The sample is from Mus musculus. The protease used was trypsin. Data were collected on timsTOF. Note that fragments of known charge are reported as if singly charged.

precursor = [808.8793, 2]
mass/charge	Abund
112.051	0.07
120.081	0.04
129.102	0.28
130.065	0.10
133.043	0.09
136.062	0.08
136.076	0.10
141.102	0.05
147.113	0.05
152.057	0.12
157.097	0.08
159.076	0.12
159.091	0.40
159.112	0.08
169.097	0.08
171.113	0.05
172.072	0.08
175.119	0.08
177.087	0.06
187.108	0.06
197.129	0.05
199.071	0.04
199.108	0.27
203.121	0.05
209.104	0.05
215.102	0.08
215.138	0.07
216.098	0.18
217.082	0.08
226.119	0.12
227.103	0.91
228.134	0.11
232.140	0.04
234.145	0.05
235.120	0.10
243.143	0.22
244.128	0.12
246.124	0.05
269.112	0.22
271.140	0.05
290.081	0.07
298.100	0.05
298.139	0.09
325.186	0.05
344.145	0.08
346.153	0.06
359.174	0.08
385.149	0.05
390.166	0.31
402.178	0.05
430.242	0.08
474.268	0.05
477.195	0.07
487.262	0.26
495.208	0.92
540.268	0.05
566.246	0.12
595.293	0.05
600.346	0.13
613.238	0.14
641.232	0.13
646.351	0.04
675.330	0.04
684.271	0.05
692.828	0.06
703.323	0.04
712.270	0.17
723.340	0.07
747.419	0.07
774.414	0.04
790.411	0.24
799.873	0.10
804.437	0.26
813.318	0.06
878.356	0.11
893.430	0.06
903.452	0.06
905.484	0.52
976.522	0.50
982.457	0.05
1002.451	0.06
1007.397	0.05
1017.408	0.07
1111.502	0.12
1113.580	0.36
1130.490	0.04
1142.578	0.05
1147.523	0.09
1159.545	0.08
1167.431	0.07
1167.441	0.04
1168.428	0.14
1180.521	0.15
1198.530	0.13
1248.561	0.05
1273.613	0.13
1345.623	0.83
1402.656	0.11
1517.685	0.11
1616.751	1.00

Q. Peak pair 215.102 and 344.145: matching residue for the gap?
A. Observed difference: 129.043. Matching residue: glutamate (E). Residue mass: 129.043.

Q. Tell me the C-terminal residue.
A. Arginine, written R.

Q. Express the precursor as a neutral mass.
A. 1615.744 Da, obtained as 2 × (m/z − 1.00728).

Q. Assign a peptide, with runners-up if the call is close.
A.
1) VDEC[Carbamidomethyl]HATGFLGPTGR	99%

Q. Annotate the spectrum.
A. 120.081 = imm(F) | 133.043 = imm(C(cam)) | 175.119 = y1 | 187.108 = a2 | 215.102 = b2 | 232.140 = y2 | 344.145 = b3 | 430.242 = y4 | 487.262 = y5 | 600.346 = y6 | 613.238 = a5 | 641.232 = b5 | 692.828 = y13-H2O(2+) | 712.270 = b6 | 747.419 = y7 | 799.873 = prec-H2O(2+) | 804.437 = y8 | 813.318 = b7 | 905.484 = y9 | 976.522 = y10 | 1017.408 = b9 | 1113.580 = y11 | 1130.490 = b10 | 1273.613 = y12 | 1402.656 = y13 | 1517.685 = y14 | 1616.751 = prec

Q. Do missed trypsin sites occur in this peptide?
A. None present.

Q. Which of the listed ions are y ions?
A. y1, y2, y4, y5, y6, y7, y8, y9, y10, y11, y12, y13 and y14.